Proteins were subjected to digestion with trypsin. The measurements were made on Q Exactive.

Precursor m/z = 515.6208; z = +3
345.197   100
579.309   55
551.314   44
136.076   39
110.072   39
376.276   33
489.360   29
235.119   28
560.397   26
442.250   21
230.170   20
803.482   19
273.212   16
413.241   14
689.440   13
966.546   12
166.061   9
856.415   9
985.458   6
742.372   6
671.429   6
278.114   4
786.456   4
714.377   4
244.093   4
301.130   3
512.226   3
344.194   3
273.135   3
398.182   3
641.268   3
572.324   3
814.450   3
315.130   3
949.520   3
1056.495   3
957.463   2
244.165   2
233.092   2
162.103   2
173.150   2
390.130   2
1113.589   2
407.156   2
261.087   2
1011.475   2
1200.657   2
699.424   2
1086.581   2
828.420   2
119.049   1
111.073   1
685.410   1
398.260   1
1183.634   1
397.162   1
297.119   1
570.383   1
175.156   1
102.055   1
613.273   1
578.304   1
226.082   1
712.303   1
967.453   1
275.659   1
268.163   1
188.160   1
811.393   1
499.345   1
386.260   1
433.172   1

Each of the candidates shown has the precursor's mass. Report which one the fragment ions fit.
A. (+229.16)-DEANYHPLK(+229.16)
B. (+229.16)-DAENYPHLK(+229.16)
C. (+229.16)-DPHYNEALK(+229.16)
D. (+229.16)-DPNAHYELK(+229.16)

It is C, (+229.16)-DPHYNEALK(+229.16). Matched b and y fragment ions: 5 for A, 5 for B, 14 for C and 6 for D.

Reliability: almost certain, 99%
Fragment assignments: 376.276 = y1, 489.360 = y2, 560.397 = y3, 689.440 = y4, 803.482 = y5, 966.546 = y6, 1200.657 = y8, 345.197 = b1, 442.250 = b2, 579.309 = b3, 742.372 = b4, 856.415 = b5, 985.458 = b6, 1056.495 = b7, 671.429 = y4-H2O, 786.456 = y5-NH3, 949.520 = y6-NH3, 1086.581 = y7-NH3, 1183.634 = y8-NH3, 967.453 = b6-H2O, 551.314 = a3, 714.377 = a4, 828.420 = a5, 957.463 = a6, 226.082 = internal NE-H2O, 235.119 = internal PH, 244.093 = internal NE, 273.135 = internal HY-CO, 278.114 = internal YN, 297.119 = internal NEA-H2O, 301.130 = internal HY, 315.130 = internal NEA, 398.182 = internal PHY, 407.156 = internal YNE, 512.226 = internal PHYN, 641.268 = internal PHYNE, 712.303 = internal PHYNEA, 102.055 = Imm-E, 110.072 = Imm-H, 136.076 = Imm-Y, 230.170 = tag ion